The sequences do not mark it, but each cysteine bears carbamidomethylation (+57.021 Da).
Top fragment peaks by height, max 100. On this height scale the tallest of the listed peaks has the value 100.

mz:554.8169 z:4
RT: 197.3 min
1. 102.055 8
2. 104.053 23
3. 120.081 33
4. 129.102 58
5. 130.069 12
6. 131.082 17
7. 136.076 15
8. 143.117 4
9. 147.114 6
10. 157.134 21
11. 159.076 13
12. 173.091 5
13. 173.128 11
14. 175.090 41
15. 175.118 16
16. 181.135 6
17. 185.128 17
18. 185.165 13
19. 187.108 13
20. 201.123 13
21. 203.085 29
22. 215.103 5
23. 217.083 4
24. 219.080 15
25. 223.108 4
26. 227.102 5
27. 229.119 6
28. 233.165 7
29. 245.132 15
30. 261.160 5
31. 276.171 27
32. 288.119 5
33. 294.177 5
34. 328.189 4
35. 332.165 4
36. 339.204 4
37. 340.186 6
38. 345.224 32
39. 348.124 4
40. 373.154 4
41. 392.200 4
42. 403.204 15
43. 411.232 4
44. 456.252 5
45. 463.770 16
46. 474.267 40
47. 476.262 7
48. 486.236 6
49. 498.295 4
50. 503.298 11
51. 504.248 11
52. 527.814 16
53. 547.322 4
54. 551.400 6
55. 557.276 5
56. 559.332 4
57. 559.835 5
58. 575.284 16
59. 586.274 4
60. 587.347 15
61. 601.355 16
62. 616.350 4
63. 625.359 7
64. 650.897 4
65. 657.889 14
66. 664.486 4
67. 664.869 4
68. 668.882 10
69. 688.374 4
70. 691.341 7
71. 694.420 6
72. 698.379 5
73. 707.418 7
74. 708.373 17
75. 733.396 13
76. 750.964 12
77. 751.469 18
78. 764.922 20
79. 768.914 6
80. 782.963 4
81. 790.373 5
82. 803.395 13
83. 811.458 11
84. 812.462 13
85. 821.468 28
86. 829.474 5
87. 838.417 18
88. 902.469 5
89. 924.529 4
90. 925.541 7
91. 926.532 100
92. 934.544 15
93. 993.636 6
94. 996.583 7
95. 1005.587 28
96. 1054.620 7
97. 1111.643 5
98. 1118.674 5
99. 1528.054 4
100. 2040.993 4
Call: ALAM[Oxidation]TALDVIFKPELLEGIR 99%
Modified residues: oxidation on M4
Elemental formula: C101H170N24O29S
Theoretical neutral mass: 2215.2286 Da
Explained intensity: 53%
Source protein: Xaa-Arg dipeptidase (PM20D2, Q8IYS1)
Protein positions: 400-419
Stretches of unproven order: A1-L2, A3-M4, E14-L15, G18-I19
Identified fragments: 102.055: immonium E, 104.053: immonium M, 120.081: immonium F, 157.134: a2, 173.091: internal TA, 175.118: y1, 185.128: b2, 187.108: internal DV-CO, 201.123: internal LD-CO, 215.103: internal DV, 219.080: internal AM[Oxidation], 227.102: internal PE, 229.119: internal LD, 233.165: internal IF-CO, 261.160: internal IF, 276.171: internal FK, 294.177: y5²⁺, 332.165: internal LAM[Oxidation], 339.204: b4-CH4SO, 340.186: internal PEL, 345.224: y3, 403.204: b4, 456.252: y4-H2O, 463.770: y8²⁺, 474.267: y4, 486.236: b5-H2O, 504.248: b5, 527.814: y9²⁺, 557.276: b6-H2O, 575.284: b6, 587.347: y5, 601.355: y10²⁺, 657.889: y11²⁺, 688.374: b7, 707.418: y12²⁺, 803.395: b8, 811.458: y7-H2O, 812.462: y7-NH3, 821.468: y14²⁺, 829.474: y7, 902.469: b9, 926.532: y8, 1054.620: y9

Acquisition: Taxonomy: Homo sapiens. Proteins were subjected to digestion with trypsin. How were the ions fragmented? By HCD.